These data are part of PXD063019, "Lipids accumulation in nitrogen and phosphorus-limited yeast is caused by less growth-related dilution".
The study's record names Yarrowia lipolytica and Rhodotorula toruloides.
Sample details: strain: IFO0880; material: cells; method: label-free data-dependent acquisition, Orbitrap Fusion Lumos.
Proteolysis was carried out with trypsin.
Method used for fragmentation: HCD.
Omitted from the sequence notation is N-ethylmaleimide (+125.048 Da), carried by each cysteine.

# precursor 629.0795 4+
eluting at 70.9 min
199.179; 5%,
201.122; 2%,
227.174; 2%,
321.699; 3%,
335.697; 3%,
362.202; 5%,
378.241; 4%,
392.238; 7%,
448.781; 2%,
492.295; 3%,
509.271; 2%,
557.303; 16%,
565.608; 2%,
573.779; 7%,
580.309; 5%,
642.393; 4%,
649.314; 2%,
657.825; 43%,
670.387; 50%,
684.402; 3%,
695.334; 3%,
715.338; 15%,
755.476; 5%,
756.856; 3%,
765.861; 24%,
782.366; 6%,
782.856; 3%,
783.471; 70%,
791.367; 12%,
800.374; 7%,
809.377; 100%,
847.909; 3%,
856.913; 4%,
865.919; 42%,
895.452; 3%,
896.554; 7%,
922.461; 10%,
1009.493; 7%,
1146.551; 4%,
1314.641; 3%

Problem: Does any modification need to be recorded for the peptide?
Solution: None to report.

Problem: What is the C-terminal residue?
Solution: K, lysine.

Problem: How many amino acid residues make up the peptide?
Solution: The peptide is 23 residues long.

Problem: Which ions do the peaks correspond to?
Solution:
* 362.202 = y3
* 509.271 = y4
* 580.309 = y5
* 695.334 = y6
* 782.366 = y7
* 895.452 = y8
* 1009.493 = y9
* 1146.551 = y10
* 573.779 = y10^2
* 1314.641 = y12
* 657.825 = y12^2
* 715.338 = y13^2
* 765.861 = y14^2
* 809.377 = y15^2
* 865.919 = y16^2
* 922.461 = y17^2
* 557.303 = b5
* 670.387 = b6
* 335.697 = b6^2
* 783.471 = b7
* 392.238 = b7^2
* 896.554 = b8
* 448.781 = b8^2
* 492.295 = b9^2
* 649.314 = y12-17^2
* 756.856 = y14-18^2
* 800.374 = y15-18^2
* 856.913 = y16-18^2
* 642.393 = a6
* 755.476 = a7
* 199.179 = LL-28 internal
* 201.122 = IS internal
* 227.174 = LL internal

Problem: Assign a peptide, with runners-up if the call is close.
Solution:
  VRDSVLLISTDPAHNLSDAFSQK: secure

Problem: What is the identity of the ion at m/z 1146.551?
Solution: The identity of the m/z 1146.551 peak is y10: the last 10 residues (HNLSDAFSQK), charge 1+.

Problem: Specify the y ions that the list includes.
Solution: y3, y4, y5, y6, y7, y8, y9, y10, y12, y13, y14, y15, y16 and y17.

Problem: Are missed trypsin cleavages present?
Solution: The peptide has 1, after R2.